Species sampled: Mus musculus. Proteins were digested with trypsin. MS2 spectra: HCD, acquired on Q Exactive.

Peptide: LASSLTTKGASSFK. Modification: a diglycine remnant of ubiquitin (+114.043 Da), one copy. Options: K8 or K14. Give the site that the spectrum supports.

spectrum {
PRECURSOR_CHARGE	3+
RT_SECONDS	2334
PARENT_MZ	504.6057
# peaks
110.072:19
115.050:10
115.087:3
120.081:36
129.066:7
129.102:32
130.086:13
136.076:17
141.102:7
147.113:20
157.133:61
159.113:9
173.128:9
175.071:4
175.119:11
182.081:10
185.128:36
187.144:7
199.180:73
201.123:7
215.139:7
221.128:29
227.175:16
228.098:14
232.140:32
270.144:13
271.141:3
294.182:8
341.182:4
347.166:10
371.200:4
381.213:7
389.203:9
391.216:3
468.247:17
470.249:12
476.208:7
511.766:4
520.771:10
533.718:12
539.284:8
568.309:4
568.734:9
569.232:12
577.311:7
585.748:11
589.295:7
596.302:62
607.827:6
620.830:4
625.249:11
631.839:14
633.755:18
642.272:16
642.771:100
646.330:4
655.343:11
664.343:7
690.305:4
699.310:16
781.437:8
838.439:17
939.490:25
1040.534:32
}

Compatible with y1 at 147.113, y4 at 468.247 and y6 at 596.302: K8. Not compatible: K14. Site assignment: K8 (LASSLTTK(gg)GASSFK).

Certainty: 99%
Fragment assignments: 120.081: imm(F) | 129.066: int GA | 129.102: y1-H2O | 130.086: y1-NH3 | 147.113: y1 | 157.133: a2 | 173.128: int SL-CO | 175.071: int SS | 185.128: b2 | 187.144: int LT-CO | 201.123: int SL | 215.139: int LT | 270.144: y5^2 | 294.182: y2 | 341.182: b4-H2O | 381.213: y3 | 389.203: int SSLT | 468.247: y4 | 470.249: y8^2 | 511.766: y9-H2O^2 | 520.771: y9^2 | 539.284: y5 | 568.309: y10-H2O^2 | 577.311: y10^2 | 596.302: y6 | 620.830: y11^2 | 655.343: y12-H2O^2 | 664.343: y12^2 | 838.439: y7 | 939.490: y8 | 1040.534: y9